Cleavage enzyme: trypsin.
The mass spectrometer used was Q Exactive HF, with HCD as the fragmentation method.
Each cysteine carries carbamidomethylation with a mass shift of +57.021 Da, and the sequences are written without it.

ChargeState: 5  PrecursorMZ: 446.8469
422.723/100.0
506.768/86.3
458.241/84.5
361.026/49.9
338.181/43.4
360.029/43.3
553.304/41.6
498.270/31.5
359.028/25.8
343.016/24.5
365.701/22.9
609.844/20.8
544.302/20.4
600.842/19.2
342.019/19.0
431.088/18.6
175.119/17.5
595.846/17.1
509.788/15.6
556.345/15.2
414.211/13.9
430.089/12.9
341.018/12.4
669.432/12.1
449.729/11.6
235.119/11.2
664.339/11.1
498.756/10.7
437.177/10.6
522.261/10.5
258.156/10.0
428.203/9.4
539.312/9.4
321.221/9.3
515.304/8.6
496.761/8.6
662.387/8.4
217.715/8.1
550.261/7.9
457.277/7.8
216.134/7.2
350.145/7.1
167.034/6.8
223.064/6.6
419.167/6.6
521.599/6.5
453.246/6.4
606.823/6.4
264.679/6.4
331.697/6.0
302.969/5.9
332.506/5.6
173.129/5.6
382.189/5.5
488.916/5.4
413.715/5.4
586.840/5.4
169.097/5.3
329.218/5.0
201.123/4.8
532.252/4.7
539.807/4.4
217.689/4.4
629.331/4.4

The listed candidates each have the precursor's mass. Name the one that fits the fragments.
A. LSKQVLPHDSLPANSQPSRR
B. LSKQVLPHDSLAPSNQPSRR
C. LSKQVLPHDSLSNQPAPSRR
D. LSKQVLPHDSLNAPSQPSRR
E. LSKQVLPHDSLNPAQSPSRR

A, i.e. LSKQVLPHDSLPANSQPSRR.

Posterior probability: 0.99
What each peak is: y7^2+ (422.72), y9^2+ (506.77), y8^2+ (458.24), y9^3+ (338.18), b10^2+ (553.30), y6^2+ (365.70), b11^2+ (609.84), b10-H2O^2+ (544.30), b11-H2O^2+ (600.84), y1 (175.12), b9^2+ (509.79), b5 (556.35), y7-NH3^2+ (414.21), b6 (669.43), y8-NH3^2+ (449.73), PH internal (235.12), y12^2+ (664.34), PHDS internal (437.18), y4^2+ (258.16), y4 (515.30), PHDSL internal (550.26), b4 (457.28), SK internal (216.13), PHD internal (350.15), y11^2+ (606.82), a2 (173.13), y13^3+ (488.92), y7-H2O^2+ (413.72), PA internal (169.10), b3 (329.22), b2 (201.12)